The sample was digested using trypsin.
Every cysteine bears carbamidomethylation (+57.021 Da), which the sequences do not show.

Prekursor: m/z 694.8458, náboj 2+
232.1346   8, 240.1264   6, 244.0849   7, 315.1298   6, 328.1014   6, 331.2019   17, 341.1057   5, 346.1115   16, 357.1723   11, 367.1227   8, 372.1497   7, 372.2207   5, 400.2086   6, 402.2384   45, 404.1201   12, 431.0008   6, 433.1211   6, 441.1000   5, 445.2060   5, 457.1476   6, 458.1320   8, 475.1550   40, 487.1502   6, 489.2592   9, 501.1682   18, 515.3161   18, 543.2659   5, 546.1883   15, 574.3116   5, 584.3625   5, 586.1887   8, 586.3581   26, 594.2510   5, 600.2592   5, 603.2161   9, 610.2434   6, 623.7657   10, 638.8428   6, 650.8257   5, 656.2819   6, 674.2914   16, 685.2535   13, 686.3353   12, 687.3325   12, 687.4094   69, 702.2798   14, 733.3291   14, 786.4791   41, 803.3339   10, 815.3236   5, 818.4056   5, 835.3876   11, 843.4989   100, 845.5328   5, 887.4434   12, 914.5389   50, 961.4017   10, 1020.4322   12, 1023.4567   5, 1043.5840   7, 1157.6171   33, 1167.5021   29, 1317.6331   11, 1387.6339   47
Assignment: ACNEAGVTAIAVGR
Conf.: 99%
PTMs: only the fixed ones; Calculated monoisotopic mass: 1387.6878 Da; Precursor error: -7.7 ppm; Explained intensity: 67%; Cleavages seen: 12 of 13; Order not shown by the fragments: G13-R14
Peaks accounted for: {"y2": 232.1346, "NEA internal": 315.1298, "b3-18": 328.1014, "y3": 331.2019, "b3": 346.1115, "EAGV internal": 357.1723, "NEAG internal": 372.1497, "y4": 402.2384, "CNE internal": 404.1201, "b4-18": 457.1476, "b4-17": 458.1320, "b4": 475.1550, "y5": 515.3161, "b5": 546.1883, "b6-17": 586.1887, "y6": 586.3581, "b6": 603.2161, "y13-17^2": 650.8257, "a7": 674.2914, "b7-17": 685.2535, "precursor-17^2": 686.3353, "y7": 687.4094, "b7": 702.2798, "y8": 786.4791, "b8": 803.3339, "y9": 843.4989, "y10": 914.5389, "y11": 1043.5840, "y12": 1157.6171, "y13": 1317.6331}